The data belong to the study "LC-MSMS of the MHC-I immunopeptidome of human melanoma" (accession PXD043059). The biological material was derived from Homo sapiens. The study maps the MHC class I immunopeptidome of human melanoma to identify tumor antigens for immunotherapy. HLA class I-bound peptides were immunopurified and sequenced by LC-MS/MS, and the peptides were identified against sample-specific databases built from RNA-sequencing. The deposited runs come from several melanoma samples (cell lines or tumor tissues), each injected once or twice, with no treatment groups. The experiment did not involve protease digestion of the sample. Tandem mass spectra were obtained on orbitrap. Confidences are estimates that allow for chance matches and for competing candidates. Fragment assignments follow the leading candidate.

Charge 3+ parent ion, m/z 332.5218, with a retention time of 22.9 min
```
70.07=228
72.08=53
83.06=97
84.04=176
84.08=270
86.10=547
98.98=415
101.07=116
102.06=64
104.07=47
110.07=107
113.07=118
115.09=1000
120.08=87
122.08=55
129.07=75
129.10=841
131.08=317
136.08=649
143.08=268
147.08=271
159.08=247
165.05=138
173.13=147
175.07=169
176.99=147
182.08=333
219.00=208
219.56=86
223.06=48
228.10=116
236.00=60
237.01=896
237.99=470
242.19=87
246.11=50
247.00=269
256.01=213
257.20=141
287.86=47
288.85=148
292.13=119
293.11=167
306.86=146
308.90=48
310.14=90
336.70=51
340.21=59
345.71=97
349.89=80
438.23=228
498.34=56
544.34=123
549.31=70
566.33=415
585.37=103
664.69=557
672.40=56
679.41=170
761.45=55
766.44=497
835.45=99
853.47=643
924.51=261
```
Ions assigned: immonium Q-NH3 = 84.04 | immonium K-NH3 = 84.08 | immonium L/I = 86.10 | immonium Q = 101.07 | a2 = 115.09 | immonium Y = 136.08 | b2 = 143.08 | y1 = 182.08 | int(ASS-H2O) = 228.10 | int(ASS) = 246.11 | y2-H2O = 292.13 | y2-NH3 = 293.11 | y2 = 310.14 | y5^2+ = 340.21 | y3 = 438.23 | int(LKKQ) = 498.34 | y4-NH3 = 549.31 | y4 = 566.33 | y5 = 679.41 | y6 = 766.44 | y7 = 853.47 | y8 = 924.51
Leading candidate: AASSLKKQY, 0.99
Error: -1.2 ppm
Intensity explained: 45%
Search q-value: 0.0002
Neutral mass: 994.544 Da